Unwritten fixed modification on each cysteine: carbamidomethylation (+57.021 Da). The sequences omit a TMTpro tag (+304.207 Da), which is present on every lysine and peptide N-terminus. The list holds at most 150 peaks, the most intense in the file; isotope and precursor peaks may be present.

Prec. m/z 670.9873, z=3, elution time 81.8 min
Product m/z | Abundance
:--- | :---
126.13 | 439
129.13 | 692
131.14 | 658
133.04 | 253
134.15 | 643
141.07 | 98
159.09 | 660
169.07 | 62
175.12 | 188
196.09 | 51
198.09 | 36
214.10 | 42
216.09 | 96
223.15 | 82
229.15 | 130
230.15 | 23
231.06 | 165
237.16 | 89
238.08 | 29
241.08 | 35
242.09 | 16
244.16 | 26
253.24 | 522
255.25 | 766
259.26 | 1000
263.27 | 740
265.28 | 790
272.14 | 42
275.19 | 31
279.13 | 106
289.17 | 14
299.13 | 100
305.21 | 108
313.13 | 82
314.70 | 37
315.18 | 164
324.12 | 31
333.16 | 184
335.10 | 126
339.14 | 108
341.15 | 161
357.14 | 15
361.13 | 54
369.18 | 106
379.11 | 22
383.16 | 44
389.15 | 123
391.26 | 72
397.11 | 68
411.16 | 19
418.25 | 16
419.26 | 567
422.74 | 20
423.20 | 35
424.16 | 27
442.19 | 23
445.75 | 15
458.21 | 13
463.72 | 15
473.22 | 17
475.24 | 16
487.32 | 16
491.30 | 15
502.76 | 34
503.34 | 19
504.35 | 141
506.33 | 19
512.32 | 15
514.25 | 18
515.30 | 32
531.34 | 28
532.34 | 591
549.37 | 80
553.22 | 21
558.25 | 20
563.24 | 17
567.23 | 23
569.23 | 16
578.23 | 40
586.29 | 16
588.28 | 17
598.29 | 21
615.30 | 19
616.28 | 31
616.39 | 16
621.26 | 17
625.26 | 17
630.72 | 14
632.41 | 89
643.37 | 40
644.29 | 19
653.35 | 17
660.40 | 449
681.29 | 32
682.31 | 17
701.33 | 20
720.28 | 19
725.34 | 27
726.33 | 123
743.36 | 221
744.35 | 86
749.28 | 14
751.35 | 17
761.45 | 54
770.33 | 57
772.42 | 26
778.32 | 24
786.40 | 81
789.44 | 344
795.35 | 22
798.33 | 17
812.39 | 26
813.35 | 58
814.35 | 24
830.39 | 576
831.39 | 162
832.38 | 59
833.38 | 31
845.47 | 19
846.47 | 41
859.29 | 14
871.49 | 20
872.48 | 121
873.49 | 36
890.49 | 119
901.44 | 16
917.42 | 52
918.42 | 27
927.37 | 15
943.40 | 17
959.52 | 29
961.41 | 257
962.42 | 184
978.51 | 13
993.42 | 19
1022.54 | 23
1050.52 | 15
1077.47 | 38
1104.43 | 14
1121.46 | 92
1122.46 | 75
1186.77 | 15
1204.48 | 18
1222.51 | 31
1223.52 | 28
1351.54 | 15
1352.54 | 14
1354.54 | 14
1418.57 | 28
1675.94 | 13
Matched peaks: y1 at 175.12, y2 at 289.17, y3 at 475.24, y5 at 615.30, y6 at 743.36, y7 at 830.39, y8 at 961.41, y9 at 1121.46, y10 at 1222.51, y11 at 1351.54, b1 at 419.26, b2 at 532.34, b3 at 660.40, b4 at 789.44, b5 at 890.49, b6 at 1050.52, y2-17 at 272.14, y3-17 at 458.21, y4-18 at 514.25, y6-18 at 725.34, y6-17 at 726.33, y7-18 at 812.39, y7-17 at 813.35, y9-17 at 1104.43, y10-18 at 1204.48, b3-17 at 643.37, b4-17 at 772.42, b5-18 at 872.48, a1 at 391.26, a2 at 504.35, a3 at 632.41, a4 at 761.45, SQT[-18.0106] internal at 299.13, CMS internal at 379.11, Imm-C(cam) at 133.04, Imm-W at 159.09, tag ion at 305.21, tag reporter at 126.13, tag reporter at 129.13, tag reporter at 131.14, tag reporter at 134.15, y7-17 isotope at 814.35, y7 isotope at 831.39, b5-18 isotope at 873.49, y8 isotope at 962.42, y9 isotope at 1122.46, y10 isotope at 1223.52, y11 isotope at 1352.54
Top hit: NIQETCMSQT[-18.0106]GWNR (0.75)

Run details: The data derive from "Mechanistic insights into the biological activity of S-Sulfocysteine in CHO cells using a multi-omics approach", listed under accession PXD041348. Source species: Cricetulus griseus. Sample conditions: run type: fraction series; strain: CHO-K1 GS; material: cells; extract: tryptic peptides, high pH reversed-phase fraction; fraction: fraction 3. Digestion enzyme: trypsin. Acquired on timsTOF Pro.